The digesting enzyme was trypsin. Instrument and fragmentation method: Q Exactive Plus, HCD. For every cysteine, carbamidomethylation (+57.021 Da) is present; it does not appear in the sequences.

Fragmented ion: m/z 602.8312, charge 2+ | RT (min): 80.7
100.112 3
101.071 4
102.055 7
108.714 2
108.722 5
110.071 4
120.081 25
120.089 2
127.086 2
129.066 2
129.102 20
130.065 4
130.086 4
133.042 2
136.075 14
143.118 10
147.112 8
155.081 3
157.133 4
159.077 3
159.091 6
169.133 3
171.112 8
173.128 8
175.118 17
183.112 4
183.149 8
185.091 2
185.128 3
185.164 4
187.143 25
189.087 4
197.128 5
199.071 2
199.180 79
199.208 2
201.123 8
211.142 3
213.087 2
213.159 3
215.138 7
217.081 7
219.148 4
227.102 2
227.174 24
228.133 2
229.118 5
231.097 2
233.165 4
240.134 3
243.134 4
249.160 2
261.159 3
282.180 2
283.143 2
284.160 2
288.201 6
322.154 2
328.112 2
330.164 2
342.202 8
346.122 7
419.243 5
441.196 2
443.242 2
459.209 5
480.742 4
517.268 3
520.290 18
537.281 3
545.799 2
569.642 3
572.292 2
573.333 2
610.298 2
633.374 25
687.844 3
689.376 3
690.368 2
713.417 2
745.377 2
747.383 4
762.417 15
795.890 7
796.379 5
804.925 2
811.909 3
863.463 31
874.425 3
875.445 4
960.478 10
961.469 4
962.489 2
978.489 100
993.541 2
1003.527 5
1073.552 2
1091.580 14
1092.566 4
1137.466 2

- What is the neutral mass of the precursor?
  Result 1203.648 Da; calc: (m/z − 1.00728) × 2.

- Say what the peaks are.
  102.055 Imm-E, 175.118 y(1), 187.143 int IT-CO, 189.087 int DT-CO, 197.128 int IT-H2O, 199.071 int DT-H2O, 199.180 a(2), 201.123 int LD-CO, 213.087 int TE-H2O, 215.138 int IT, 217.081 int DT, 227.174 b(2), 229.118 int LD, 231.097 int TE, 243.134 int EI, 288.201 y(2), 328.112 int DTE-H2O, 330.164 int LDT, 342.202 b(3), 346.122 int DTE, 419.243 y(3), 459.209 int LDTE, 480.742 y(8)-H2O++, 520.290 y(4), 537.281 y(9)-H2O++, 572.292 b(5), 633.374 y(5), 762.417 y(6), 863.463 y(7), 960.478 y(8)-H2O, 961.469 y(8)-NH3, 978.489 y(8), 1073.552 y(9)-H2O, 1091.580 y(9)

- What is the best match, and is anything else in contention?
  LLDTEITMLR (firm)

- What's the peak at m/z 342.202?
  The peak at m/z 342.202 is the ion b(3), which here means the first 3 residues (LLD), charge 1+.

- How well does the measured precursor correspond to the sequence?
  theoretical_mz=602.8339; error=-4.5 ppm.

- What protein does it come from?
  C2 domain-containing protein (AXG93_1783s1160, A0A176VCT9), residues 829 to 838.